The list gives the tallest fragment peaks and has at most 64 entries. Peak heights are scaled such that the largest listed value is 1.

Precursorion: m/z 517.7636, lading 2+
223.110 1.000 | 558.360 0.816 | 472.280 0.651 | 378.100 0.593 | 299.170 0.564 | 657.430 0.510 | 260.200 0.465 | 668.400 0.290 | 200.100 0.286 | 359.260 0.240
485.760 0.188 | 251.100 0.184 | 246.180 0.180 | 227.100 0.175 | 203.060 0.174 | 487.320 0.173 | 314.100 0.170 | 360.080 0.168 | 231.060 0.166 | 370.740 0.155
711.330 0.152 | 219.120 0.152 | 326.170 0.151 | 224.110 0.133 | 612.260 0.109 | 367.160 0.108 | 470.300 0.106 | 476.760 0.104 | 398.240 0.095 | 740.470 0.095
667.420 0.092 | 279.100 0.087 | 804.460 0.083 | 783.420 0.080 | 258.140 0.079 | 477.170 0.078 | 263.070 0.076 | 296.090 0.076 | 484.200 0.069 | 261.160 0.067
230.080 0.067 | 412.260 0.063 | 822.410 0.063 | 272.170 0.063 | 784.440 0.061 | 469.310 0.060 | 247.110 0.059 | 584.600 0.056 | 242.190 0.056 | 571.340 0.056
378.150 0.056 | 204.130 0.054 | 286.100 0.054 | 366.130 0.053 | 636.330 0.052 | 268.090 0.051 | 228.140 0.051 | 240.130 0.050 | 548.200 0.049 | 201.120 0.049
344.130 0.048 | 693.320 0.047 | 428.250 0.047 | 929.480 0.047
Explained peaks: y2+ at 260.200 | y3+ at 359.260 | y4+ at 487.320 | y5+ at 558.360 | y6+ at 657.430 | y7+ at 804.460 | b2+ at 231.060 | b3+ at 378.100 | b4+ at 477.170 | b5+ at 548.200 | y4-H2O+ at 469.310 | y4-NH3+ at 470.300 | b3-CH4SO+ at 314.100 | b3-H2O+ at 360.080 | b5-CH4SO+ at 484.200 | b6-CH4SO+ at 612.260 | b7-CH4SO+ at 711.330 | precursor-CH4SO++ at 485.760 | internal-VAQ at 299.170 | internal-VAQV at 398.240
Potential peptides:
1. DDM(+15.99)VAQVLK (secure)
Chemical formula: C43H75N11O16S; Mass error: +1.2 ppm; Intensity explained: 46%; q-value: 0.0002; Protein match: Isocitrate dehydrogenase [NADP], mitochondrial (Idh2, P56574); Location: 291-299; Neutral mass: 1033.513 Da; Order not fixed by the main ion series: L8-K9

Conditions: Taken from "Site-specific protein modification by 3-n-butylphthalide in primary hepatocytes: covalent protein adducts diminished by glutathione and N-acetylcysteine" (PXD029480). Taxonomy: Rattus norvegicus. Digest: trypsin. Data were collected on Q Exactive HF-X.